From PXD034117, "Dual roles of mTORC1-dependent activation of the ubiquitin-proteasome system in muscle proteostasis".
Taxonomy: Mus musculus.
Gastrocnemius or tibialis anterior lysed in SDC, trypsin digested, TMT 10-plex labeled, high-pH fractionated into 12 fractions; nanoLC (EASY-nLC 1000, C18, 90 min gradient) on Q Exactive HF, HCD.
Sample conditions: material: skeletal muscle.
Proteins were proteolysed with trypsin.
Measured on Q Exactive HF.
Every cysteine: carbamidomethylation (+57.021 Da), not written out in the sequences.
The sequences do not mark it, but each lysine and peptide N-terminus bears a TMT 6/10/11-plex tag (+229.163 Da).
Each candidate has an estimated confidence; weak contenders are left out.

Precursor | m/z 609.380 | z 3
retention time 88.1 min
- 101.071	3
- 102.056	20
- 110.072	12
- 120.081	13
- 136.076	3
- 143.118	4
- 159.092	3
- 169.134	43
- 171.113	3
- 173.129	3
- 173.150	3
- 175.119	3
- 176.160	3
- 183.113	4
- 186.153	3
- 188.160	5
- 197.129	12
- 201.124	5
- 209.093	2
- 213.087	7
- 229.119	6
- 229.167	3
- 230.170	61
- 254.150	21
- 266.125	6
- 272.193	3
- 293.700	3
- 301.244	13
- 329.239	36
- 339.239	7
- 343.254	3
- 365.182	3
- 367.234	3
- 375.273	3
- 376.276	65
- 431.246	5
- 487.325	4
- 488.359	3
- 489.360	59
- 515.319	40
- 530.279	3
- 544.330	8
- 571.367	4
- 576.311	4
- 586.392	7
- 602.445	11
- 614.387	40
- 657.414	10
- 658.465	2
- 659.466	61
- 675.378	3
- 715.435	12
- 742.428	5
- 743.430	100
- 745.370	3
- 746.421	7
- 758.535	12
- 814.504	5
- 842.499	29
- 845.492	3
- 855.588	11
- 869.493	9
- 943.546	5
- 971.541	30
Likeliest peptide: VWVEVEPVGLLK
Confidence: secure, 99%
Also possible: none
Mods: only the fixed ones
Theoretical neutral mass: 1825.1119 Da
Matched intensity: 82%
Protein: Cell surface glycoprotein MUC18 (Mcam, Q8R2Y2)
Location: 254-265
Ion assignments: 376.276 -> y1+, 489.360 -> y2+, 602.445 -> y3+, 659.466 -> y4+, 758.535 -> y5+, 855.588 -> y6+, 329.239 -> b1+, 515.319 -> b2+, 614.387 -> b3+, 743.430 -> b4+, 842.499 -> b5+, 971.541 -> b6+, 301.244 -> a1+, 487.325 -> a2+, 586.392 -> a3+, 715.435 -> a4+, 814.504 -> a5+, 943.546 -> a6+, 143.118 -> internal GL-CO, 169.134 -> internal PV-CO, 171.113 -> internal GL, 197.129 -> internal PV, 201.124 -> internal VE-CO, 229.119 -> internal VE, 254.150 -> internal PVG, 367.234 -> internal PVGL, 102.056 -> immonium E, 159.092 -> immonium W, 230.170 -> whole tag